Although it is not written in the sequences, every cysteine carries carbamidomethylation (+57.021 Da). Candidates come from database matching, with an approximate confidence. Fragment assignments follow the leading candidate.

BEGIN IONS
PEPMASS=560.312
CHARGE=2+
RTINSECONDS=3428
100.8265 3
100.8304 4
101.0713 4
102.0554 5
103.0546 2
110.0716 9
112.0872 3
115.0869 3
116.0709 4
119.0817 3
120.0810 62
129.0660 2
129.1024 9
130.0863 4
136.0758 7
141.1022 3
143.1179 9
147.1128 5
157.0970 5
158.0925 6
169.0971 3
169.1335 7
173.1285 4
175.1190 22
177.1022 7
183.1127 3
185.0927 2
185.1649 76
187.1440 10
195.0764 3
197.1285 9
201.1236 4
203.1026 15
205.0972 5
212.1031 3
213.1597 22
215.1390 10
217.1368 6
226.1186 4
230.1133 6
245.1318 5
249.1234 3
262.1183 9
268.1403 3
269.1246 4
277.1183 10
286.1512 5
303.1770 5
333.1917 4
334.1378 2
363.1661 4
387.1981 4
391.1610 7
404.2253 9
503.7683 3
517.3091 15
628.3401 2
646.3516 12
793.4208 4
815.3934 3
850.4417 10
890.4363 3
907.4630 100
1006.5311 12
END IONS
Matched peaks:
y1+ +R 175.1190
y2+ +Q 303.1770
y3+ +T 404.2253
y4+ +I 517.3091
y5+ +E 646.3516
y6+ +F 793.4208
y7+ +G 850.4417
y8+ +G 907.4630
y9+ +V 1006.5311
y9++ 503.7683
b2+ +IV 213.1597
y1-NH3+ 158.0925
y2-NH3+ 286.1512
y3-NH3+ 387.1981
y5-H2O+ 628.3401
y8-NH3+ 890.4363
a2+ 185.1649
internal VG-CO 129.1024
internal VG 157.0970
internal GF-CO 177.1022
internal IT-CO 187.1440
internal IT-H2O 197.1285
internal GF 205.0972
internal TQ-H2O 212.1031
internal IT 215.1390
internal TQ 230.1133
internal FE-CO 249.1234
internal GGF 262.1183
internal FE 277.1183
internal GFE 334.1378
internal GGFE 391.1610
immonium Q 101.0713
immonium E 102.0554
immonium R-NH3 112.0872
immonium F 120.0810
Match: IVGGFEITQR - very strong
Mods: none | Elemental formula: C50H82N14O15 | Calculated monoisotopic mass: 1118.6084 Da | Explained intensity: 79% | Cleavages seen: 9 of 9 | Protein's organism: Brugia malayi

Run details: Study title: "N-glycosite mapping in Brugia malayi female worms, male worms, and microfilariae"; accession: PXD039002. In terms of species, the sample is from Brugia malayi. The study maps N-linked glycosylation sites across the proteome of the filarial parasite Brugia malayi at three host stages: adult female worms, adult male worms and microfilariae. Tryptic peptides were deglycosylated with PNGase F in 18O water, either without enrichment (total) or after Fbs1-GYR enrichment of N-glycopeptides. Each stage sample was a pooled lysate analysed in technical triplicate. The proteins underwent trypsin digestion. Mass spectrometer: Q Exactive. Fragmentation method: HCD.